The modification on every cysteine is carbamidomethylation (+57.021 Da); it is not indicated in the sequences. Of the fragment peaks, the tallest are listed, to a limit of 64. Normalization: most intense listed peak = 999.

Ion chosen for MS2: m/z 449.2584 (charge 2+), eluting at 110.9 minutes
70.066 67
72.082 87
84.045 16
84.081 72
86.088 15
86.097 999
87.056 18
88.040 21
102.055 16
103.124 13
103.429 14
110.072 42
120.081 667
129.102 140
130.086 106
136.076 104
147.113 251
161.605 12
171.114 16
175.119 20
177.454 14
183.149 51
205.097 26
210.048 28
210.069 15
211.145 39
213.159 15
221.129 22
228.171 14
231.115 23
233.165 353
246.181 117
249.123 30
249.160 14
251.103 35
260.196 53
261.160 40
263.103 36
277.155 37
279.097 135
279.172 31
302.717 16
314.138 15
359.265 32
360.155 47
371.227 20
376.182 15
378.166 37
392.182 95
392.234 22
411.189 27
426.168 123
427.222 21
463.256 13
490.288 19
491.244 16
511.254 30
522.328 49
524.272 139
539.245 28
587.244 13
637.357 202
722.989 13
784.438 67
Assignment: LFDYLVK
Match confidence: 0.60
Next best: LFDYIVK, 0.35
The I/L forms fit the peaks equally well.
Assigned peaks under the best match:
70.066 67 unknown
72.082 87 imm(V)
84.045 16 unknown
84.081 72 imm(K-NH3)
86.088 15 unknown
86.097 999 imm(L/I)
87.056 18 unknown
88.040 21 imm(D)
102.055 16 unknown
103.124 13 unknown
103.429 14 unknown
110.072 42 unknown
120.081 667 imm(F)
129.102 140 y1-H2O
130.086 106 y1-NH3
136.076 104 imm(Y)
147.113 251 y1
161.605 12 unknown
171.114 16 unknown
175.119 20 unknown
177.454 14 unknown
183.149 51 unknown
205.097 26 unknown
210.048 28 unknown
210.069 15 unknown
211.145 39 unknown
213.159 15 internal LV
221.129 22 unknown
228.171 14 y2-H2O
231.115 23 unknown
233.165 353 a2
246.181 117 y2
249.123 30 unknown
249.160 14 internal YL-CO
251.103 35 internal DY-CO
260.196 53 unknown
261.160 40 b2
263.103 36 internal FD
277.155 37 internal YL
279.097 135 internal DY
279.172 31 unknown
302.717 16 unknown
314.138 15 unknown
359.265 32 y3
360.155 47 unknown
371.227 20 unknown
376.182 15 b3
378.166 37 unknown
392.182 95 internal DYL
392.234 22 unknown
411.189 27 unknown
426.168 123 internal FDY
427.222 21 unknown
463.256 13 unknown
490.288 19 unknown
491.244 16 unknown
511.254 30 a4
522.328 49 y4
524.272 139 unknown
539.245 28 b4
587.244 13 unknown
637.357 202 y5
722.989 13 unknown
784.438 67 unknown

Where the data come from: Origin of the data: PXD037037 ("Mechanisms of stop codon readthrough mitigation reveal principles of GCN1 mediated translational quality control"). The study's record names Caenorhabditis elegans and Homo sapiens. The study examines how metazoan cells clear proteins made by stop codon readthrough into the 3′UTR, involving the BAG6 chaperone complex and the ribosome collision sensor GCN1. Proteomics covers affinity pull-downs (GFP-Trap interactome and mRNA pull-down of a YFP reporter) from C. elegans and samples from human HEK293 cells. The peptides come from proteins digested with trypsin. The fragmentation method was HCD, and the measurements were made on Q Exactive HF.